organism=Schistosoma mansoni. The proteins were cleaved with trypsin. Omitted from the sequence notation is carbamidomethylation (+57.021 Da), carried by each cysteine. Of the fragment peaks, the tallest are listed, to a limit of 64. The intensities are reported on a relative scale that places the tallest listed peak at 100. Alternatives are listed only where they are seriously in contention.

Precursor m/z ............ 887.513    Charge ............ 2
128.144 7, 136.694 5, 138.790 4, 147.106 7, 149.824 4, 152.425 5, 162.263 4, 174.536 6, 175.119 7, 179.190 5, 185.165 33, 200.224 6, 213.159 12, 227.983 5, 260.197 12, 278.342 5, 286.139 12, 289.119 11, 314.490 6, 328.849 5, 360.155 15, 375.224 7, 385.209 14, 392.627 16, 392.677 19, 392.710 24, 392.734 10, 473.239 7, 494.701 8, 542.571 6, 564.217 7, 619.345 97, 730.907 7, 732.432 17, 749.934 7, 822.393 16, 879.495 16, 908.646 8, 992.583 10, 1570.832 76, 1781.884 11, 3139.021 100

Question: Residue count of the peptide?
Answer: 16 residues long.

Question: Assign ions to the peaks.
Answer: y5 (619.345) | a2 (185.165) | y6 (732.432) | y7 (879.495) | int. PFD (360.155) | b4 (385.209) | y2 (260.197) | b2 (213.159) | int. IGD (286.139) | y8 (992.583) | int. LPFD (473.239) | y3 (375.224)

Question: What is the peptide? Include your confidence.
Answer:
1) VIGDLGQVLFLPFDLK (very strong, 99%)

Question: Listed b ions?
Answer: b2 and b4.